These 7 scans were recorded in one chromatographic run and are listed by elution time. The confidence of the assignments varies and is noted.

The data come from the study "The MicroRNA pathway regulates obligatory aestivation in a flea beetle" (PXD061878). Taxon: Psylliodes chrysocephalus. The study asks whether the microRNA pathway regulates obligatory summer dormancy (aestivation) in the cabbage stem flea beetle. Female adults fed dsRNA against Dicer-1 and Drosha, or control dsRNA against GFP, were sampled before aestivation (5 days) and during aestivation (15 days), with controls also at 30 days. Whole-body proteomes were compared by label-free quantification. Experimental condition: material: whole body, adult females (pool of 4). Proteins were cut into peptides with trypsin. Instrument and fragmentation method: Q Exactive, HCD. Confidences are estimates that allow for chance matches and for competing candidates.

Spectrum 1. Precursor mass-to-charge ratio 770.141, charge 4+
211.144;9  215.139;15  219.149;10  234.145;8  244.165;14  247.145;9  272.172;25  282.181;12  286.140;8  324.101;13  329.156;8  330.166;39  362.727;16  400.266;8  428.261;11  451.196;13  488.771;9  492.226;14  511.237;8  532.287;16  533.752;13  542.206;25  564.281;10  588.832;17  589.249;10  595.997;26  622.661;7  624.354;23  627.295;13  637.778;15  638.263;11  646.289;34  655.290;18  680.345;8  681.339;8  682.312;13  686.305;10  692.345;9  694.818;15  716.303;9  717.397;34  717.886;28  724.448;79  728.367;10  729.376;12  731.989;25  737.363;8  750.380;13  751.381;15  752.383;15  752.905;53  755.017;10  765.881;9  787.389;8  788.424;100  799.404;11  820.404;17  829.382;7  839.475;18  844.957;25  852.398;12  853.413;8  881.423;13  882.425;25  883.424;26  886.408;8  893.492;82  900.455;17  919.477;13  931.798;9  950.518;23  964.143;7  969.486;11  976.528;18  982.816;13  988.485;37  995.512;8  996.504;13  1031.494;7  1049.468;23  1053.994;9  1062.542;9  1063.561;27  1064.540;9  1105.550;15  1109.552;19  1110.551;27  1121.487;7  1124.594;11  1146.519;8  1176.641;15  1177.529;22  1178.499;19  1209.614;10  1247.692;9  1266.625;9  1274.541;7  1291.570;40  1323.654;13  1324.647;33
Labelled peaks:
- y2, 272.172
- y3, 400.266
- y6, 724.448
- y6 2+, 362.727
- y7, 839.475
- y8, 976.528
- y8 2+, 488.771
- y9, 1063.561
- y9 2+, 532.287
- y10, 1176.641
- y10 2+, 588.832
- y11, 1247.692
- y11 2+, 624.354
- y12 2+, 717.397
- y13 2+, 752.905
- y14 2+, 788.424
- y15 2+, 844.957
- y16 2+, 893.492
- y16 3+, 595.997
- y17 2+, 950.518
- y20 2+, 1124.594
- y26 3+, 969.486
- y27 3+, 988.485
- b3, 286.140
- b7, 682.312
- b8, 829.382
- b9, 886.408
- b10, 1049.468
- b11, 1177.529
- b12, 1291.570
- b12 2+, 646.289
- b13 2+, 694.818
- b12-NH3, 1274.541
- b12-NH3 2+, 637.778
- b13-NH3 2+, 686.305
- b21-H2O 2+, 1110.551
- internal PL, 211.144
- internal PLA, 282.181
Best match: IGDSTAHFGYQNPLAAWALSHDPNLKPR isolated at M+1
Est. probability: 99%
Not ruled out: -
Modifications: none
Molecular formula: C139H206N40O40
Protein match: Glycoside hydrolase family protein 48 (PSYICH_LOCUS14187, A0A9P0DCZ3)
Position in protein: 335-362
Neutral mass: 3076.535 Da (M+1 peak)

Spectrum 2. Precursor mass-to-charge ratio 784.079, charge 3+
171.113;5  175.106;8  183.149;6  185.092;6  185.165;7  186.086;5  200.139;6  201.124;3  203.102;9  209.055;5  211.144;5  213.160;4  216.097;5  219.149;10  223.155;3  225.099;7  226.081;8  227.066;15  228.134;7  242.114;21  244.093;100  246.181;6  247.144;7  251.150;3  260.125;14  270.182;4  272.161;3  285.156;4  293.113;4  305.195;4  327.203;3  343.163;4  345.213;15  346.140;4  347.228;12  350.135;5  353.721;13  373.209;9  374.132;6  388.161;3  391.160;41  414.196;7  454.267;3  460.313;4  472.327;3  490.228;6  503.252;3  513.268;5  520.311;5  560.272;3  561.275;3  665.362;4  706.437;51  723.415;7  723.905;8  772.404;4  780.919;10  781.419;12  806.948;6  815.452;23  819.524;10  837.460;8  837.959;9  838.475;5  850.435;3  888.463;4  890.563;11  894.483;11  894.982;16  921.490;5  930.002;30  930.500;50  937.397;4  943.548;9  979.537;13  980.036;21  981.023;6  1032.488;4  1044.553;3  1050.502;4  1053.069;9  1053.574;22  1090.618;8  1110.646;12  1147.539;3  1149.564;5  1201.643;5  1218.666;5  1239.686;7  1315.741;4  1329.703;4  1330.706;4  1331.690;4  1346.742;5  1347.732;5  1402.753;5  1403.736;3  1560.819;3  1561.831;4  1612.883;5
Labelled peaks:
- y2, 246.181
- y3, 347.228
- y4, 460.313
- y7, 815.452
- y8, 943.548
- y9, 1090.618
- y10, 1218.666
- y11, 1346.742
- y13, 1560.819
- y13 2+, 780.919
- y14 2+, 837.460
- y15 2+, 894.483
- y16 2+, 930.002
- y17 2+, 979.537
- y18 2+, 1053.069
- b2, 244.093
- b3, 391.160
- b4, 490.228
- b5, 561.275
- y10-NH3, 1201.643
- y11-NH3, 1329.703
- y11-NH3 2+, 665.362
- y13-NH3 2+, 772.404
- y16-NH3 2+, 921.490
- y18-NH3 2+, 1044.553
- b2-H2O, 226.081
- b2-NH3, 227.066
- b3-NH3, 374.132
- a2, 216.097
- internal VA, 171.113
- internal AN, 186.086
- internal NL-CO, 200.139
- internal TV, 201.124
- internal FV-CO, 219.149
- internal NL, 228.134
- internal FV, 247.144
- internal VAN, 285.156
- internal NLD, 343.163
- internal ANLD, 414.196
- y13 2+ 13C, 781.419
- y14 2+ 13C, 837.959
- y15 2+ 13C, 894.982
- y16 2+ 13C, 930.500
- y17 2+ 13C, 980.036
- y18 2+ 13C, 1053.574
- y11-NH3 13C, 1330.706
- y13 13C, 1561.831
Best match: DQFVANLDVQQFKPEEITVK isolated at M+2
Est. probability: 99%
Not ruled out: -
Modifications: none
Molecular formula: C106H166N26O34
Protein match: SHSP domain-containing protein (PSYICH_LOCUS12577, A0A9P0D5B1)
Position in protein: 77-96
Neutral mass: 2349.215 Da (M+2 peak)

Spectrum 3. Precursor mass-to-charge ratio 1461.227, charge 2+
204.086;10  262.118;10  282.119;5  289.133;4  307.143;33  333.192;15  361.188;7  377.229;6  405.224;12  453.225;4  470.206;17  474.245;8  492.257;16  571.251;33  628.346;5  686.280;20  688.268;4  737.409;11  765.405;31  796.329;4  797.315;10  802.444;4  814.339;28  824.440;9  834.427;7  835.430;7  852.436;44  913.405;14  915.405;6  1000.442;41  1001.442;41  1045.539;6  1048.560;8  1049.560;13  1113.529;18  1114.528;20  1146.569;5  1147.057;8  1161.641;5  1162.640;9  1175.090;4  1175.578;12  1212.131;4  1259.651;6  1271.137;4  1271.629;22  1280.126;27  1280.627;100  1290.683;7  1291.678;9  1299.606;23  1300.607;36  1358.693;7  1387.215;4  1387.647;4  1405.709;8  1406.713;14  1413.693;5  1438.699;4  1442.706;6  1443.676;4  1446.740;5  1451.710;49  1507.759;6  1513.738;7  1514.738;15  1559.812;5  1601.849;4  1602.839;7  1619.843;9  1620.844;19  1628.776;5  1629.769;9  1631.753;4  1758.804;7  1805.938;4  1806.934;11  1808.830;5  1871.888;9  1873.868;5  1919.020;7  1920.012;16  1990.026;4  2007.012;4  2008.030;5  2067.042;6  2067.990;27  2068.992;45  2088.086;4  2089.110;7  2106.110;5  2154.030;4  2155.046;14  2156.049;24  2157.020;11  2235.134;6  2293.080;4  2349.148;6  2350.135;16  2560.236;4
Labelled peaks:
- y2, 307.143
- y3, 470.206
- y4, 571.251
- y5, 686.280
- y6, 814.339
- y7, 913.405
- y8, 1000.442
- y9, 1113.529
- y10, 1299.606
- y12, 1513.738
- y13, 1628.776
- y18, 2154.030
- b3, 262.118
- b4, 361.188
- b7, 628.346
- b8, 765.405
- b9, 852.436
- b11, 1048.560
- b12, 1161.641
- b13, 1290.683
- b14, 1405.709
- b16, 1619.843
- b17, 1805.938
- b18, 1919.020
- y2-H2O, 289.133
- y6-H2O, 796.329
- y6-NH3, 797.315
- b9-H2O, 834.427
- b16-H2O, 1601.849
- a4, 333.192
- a8, 737.409
- a9, 824.440
- internal GHS, 282.119
- internal PLGH, 405.224
- internal PLGHS, 492.257
- b9-H2O 13C, 835.430
- y8 13C, 1001.442
- b11 13C, 1049.560
- y9 13C, 1114.528
- b12 13C, 1162.640
- b13 13C, 1291.678
- y10 13C, 1300.607
- b14 13C, 1406.713
- y12 13C, 1514.738
- b16-H2O 13C, 1602.839
- b16 13C, 1620.844
- y13 13C, 1629.769
- b17 13C, 1806.934
- b18 13C, 1920.012
- y18 13C, 2155.046
- y18 13C2, 2156.049
Best match: FGGVPLGHSPVLEDTIWLSVQDTYC(cam)K isolated at M+3
Est. probability: 99%
Not ruled out: -
Modifications: carbamidomethylation on C25
Molecular formula: C133H200N32O40S
Protein match: Mitochondrial 3-ketoacyl-coa thiolase (PSYICH_LOCUS5255, A0A9P0CS18)
Position in protein: 136-161
Neutral mass: 2920.439 Da (M+3 peak)

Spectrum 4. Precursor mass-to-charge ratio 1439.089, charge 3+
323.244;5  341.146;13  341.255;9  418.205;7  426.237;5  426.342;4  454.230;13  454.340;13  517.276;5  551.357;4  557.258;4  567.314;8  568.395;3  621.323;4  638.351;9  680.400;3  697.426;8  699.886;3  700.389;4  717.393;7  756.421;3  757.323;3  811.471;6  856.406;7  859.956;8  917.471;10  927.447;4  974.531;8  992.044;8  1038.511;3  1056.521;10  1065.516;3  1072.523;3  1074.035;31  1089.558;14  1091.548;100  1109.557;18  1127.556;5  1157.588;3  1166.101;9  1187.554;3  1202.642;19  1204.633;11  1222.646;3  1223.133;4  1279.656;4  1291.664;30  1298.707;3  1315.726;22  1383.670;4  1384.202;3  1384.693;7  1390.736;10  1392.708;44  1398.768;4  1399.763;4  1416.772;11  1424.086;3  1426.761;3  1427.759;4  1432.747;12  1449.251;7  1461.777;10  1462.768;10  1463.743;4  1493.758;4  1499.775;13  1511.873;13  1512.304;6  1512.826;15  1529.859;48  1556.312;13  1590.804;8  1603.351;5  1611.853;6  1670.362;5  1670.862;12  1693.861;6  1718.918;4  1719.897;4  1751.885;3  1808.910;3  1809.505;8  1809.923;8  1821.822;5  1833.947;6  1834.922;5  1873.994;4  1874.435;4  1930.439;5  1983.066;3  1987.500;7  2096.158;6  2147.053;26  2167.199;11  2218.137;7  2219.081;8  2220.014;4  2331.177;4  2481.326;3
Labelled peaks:
- y3, 418.205
- y4, 517.276
- y6, 717.393
- y9, 1091.548
- y10, 1204.633
- y11, 1291.664
- y12, 1390.736
- y13, 1461.777
- y14, 1590.804
- y15, 1718.918
- y15 2+, 859.956
- y16, 1833.947
- y16 2+, 917.471
- y19, 2147.053
- y19 2+, 1074.035
- y20 2+, 1109.557
- y21, 2331.177
- y21 2+, 1166.101
- y22 2+, 1222.646
- y23 2+, 1279.656
- y25 2+, 1392.708
- y26 2+, 1449.251
- y27 2+, 1499.775
- y28 2+, 1556.312
- y30 2+, 1670.362
- y31 2+, 1751.885
- y32 2+, 1808.910
- y34 2+, 1930.439
- b3, 341.255
- b4, 454.340
- b6, 697.426
- b7, 811.471
- b8, 974.531
- b9, 1089.558
- b10, 1202.642
- b11, 1315.726
- b12, 1416.772
- b13, 1529.859
- b17, 1983.066
- b17 2+, 992.044
- b18, 2096.158
- b19, 2167.199
- b25 2+, 1426.761
- b29 2+, 1611.853
- y19-NH3 2+, 1065.516
- y21-NH3 2+, 1157.588
- y25-NH3 2+, 1384.202
- b3-H2O, 323.244
- b5-NH3, 551.357
- b6-NH3, 680.400
- b9-NH3, 1072.523
- b11-NH3, 1298.707
- b12-H2O, 1398.768
- b12-NH3, 1399.763
- b12-H2O 2+, 699.886
- b12-NH3 2+, 700.389
- b13-NH3, 1512.826
- b13-H2O 2+, 756.421
- b29-NH3 2+, 1603.351
- a4, 426.342
- precursor-NH3 3+, 1432.747
- internal PEN, 341.146
- internal LPEN, 454.230
- internal PTDDK, 557.258
- internal PENIL, 567.314
- internal PENILA, 638.351
- y25-NH3 2+ 13C, 1384.693
- y13 13C, 1462.768
- y30 2+ 13C, 1670.862
Best match: KLVINENYDIITLPENILAPTDDKEAVSIPNYSLVENR isolated at M+2
Est. probability: 99%
Not ruled out: -
Modifications: none
Molecular formula: C192H310N48O64
Protein match: Troponin I (PSYICH_LOCUS2233, A0A9P0G3I4)
Position in protein: 311-348
Neutral mass: 4314.245 Da (M+2 peak)

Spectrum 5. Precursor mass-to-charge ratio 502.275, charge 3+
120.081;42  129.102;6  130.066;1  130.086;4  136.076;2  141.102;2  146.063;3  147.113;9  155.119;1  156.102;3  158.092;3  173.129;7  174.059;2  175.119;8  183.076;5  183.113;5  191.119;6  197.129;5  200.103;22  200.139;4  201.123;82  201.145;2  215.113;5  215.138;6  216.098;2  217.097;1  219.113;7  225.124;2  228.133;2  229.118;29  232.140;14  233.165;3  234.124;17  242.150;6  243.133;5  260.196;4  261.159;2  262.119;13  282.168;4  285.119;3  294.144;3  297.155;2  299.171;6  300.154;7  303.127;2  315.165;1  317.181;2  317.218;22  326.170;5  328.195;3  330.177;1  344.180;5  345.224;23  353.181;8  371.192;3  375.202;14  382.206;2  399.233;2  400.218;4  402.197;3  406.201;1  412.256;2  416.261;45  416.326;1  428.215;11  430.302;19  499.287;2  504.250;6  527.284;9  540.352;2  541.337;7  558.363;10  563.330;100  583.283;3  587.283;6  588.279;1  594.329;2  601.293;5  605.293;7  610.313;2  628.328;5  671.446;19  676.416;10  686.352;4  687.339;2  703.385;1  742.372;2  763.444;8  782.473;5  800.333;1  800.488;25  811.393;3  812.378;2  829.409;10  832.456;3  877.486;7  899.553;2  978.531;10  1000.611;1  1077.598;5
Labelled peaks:
- y1, 175.119
- y2, 232.140
- y3, 345.224
- y4, 416.261
- y5, 563.330
- y5 2+, 282.168
- y6, 676.416
- y7, 763.444
- y8, 877.486
- y9, 978.531
- y10, 1077.598
- b2, 229.118
- b3, 300.154
- b4, 428.215
- b5, 527.284
- b6, 628.328
- b7, 742.372
- b8, 829.409
- y1-NH3, 158.092
- y2-NH3, 215.113
- y3-NH3, 328.195
- y4-NH3, 399.233
- y11-H2O 2+, 594.329
- b6-H2O, 610.313
- b8-H2O, 811.393
- b8-NH3, 812.378
- a2, 201.123
- a4, 400.218
- a5, 499.287
- internal FA-CO, 191.119
- internal AQ, 200.103
- internal QV-CO, 200.139
- internal TN, 216.098
- internal FA, 219.113
- internal QV, 228.133
- internal LF-CO, 233.165
- internal ALG, 242.150
- internal LF, 261.159
- internal TNS-H2O, 285.119
- internal VTN-H2O, 297.155
- internal AQV, 299.171
- internal TNS, 303.127
- internal VTN, 315.165
- internal VTNS, 402.197
- internal IAQV, 412.256
- F immonium, 120.081
Best match: DIAQVTNSLFALGR
Est. probability: 75%
Not ruled out: -
Neutral mass: 1503.803 Da

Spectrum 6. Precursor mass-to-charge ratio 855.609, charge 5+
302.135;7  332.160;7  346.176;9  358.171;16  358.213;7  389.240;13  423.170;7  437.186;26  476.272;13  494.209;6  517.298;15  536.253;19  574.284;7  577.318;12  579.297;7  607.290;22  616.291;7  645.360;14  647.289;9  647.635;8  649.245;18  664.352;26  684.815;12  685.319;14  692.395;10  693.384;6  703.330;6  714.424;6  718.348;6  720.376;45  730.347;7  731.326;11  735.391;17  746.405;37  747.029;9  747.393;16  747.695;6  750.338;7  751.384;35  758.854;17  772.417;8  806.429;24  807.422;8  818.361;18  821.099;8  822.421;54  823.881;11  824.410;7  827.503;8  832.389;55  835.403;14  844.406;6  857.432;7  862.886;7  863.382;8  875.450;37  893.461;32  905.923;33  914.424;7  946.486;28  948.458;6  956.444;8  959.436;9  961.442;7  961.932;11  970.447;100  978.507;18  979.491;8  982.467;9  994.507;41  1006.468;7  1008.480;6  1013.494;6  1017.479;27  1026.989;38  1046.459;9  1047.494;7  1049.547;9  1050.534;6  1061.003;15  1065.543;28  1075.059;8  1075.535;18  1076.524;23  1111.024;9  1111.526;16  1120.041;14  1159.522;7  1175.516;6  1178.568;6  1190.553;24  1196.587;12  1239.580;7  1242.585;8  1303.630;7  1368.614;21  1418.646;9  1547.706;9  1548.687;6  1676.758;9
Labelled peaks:
- y3, 389.240
- y4, 517.298
- y5, 645.360
- y6, 746.405
- y7, 875.450
- y8, 946.486
- y9, 1075.535
- y10, 1190.553
- y11, 1303.630
- y13, 1547.706
- y14, 1676.758
- y17 2+, 1017.479
- y18 2+, 1061.003
- b3, 358.171
- b13 2+, 730.347
- b14 2+, 758.854
- b15 2+, 832.389
- b16 2+, 905.923
- b17 2+, 970.447
- b18 2+, 1026.989
- b19 2+, 1076.524
- b20 2+, 1120.041
- b20 3+, 747.029
- y7-H2O, 857.432
- y17-H2O 2+, 1008.480
- b10-H2O, 1065.543
- b14-NH3 2+, 750.338
- b15-NH3 2+, 823.881
- b17-H2O 2+, 961.442
- b17-NH3 2+, 961.932
- b20-H2O 2+, 1111.024
- b20-NH3 2+, 1111.526
- internal AET, 302.135
- internal SPF, 332.160
- internal PFL, 358.213
- internal PFLEED, 731.326
Best match: KNDPDKTGQVNFDGFFEIVSPFLEEDLDEAETQQELK isolated at M+2
Est. probability: 99%
Not ruled out: -
Modifications: none
Molecular formula: C189H283N45O68
Protein match: EF-hand domain-containing protein (PSYICH_LOCUS7317, A0A9P0CXV4)
Position in protein: 53-89
Neutral mass: 4273.009 Da (M+2 peak)

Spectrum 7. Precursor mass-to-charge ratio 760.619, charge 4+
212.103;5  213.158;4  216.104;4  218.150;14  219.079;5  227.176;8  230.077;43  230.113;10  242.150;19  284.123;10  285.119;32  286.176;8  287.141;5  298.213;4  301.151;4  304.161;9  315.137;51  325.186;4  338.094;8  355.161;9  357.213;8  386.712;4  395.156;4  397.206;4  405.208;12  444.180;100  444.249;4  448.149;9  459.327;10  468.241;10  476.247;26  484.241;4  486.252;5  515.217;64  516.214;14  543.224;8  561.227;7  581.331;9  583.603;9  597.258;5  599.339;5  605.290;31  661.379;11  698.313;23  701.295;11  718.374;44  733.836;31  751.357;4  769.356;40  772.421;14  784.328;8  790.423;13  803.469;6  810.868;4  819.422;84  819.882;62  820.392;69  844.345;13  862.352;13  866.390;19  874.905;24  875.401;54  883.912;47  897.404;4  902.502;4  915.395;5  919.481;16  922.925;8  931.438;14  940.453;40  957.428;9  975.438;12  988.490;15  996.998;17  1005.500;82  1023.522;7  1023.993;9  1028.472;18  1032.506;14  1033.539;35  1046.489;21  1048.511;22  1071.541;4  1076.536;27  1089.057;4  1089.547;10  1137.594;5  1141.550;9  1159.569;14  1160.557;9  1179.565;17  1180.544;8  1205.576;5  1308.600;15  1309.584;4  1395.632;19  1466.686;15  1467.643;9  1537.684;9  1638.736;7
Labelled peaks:
- y2, 218.150
- y4, 459.327
- y6, 661.379
- y7, 790.423
- y8, 919.481
- y9, 1048.511
- y10, 1179.565
- y11, 1308.600
- y12, 1395.632
- y12 2+, 698.313
- y13, 1466.686
- y13 2+, 733.836
- y14, 1537.684
- y14 2+, 769.356
- y15, 1638.736
- y15 2+, 819.882
- y16 2+, 883.912
- y17 2+, 940.453
- y18 2+, 996.998
- y19 2+, 1032.506
- y20 2+, 1089.057
- b3, 230.077
- b5, 448.149
- b6, 561.227
- b9, 862.352
- b10, 975.438
- b11, 1046.489
- b12, 1159.569
- y7-H2O, 772.421
- y7-H2O 2+, 386.712
- y15-H2O 2+, 810.868
- y16-H2O 2+, 874.905
- y16-NH3 2+, 875.401
- y17-H2O 2+, 931.438
- y18-NH3 2+, 988.490
- y19-H2O 2+, 1023.522
- y19-NH3 2+, 1023.993
- b6-H2O, 543.224
- b9-H2O, 844.345
- b10-H2O, 957.428
- b11-H2O, 1028.472
- b12-H2O, 1141.550
- internal QT-H2O, 212.103
- internal MS, 219.079
- internal LL, 227.176
- internal QT, 230.113
- internal LQ, 242.150
- internal TAL, 286.176
- internal LAL, 298.213
- internal QTA, 301.151
- internal DKI, 357.213
- internal SDKI, 444.249
Best match: GGDMSLETALALLQTAASEMEEESDKIAK isolated at M+1
Est. probability: 99%
Not ruled out: -
Modifications: none
Molecular formula: C126H212N32O50S2
Protein match: VPS37 C-terminal domain-containing protein (PSYICH_LOCUS9263, A0A9P0CXW8)
Position in protein: 107-135
Neutral mass: 3038.447 Da (M+1 peak)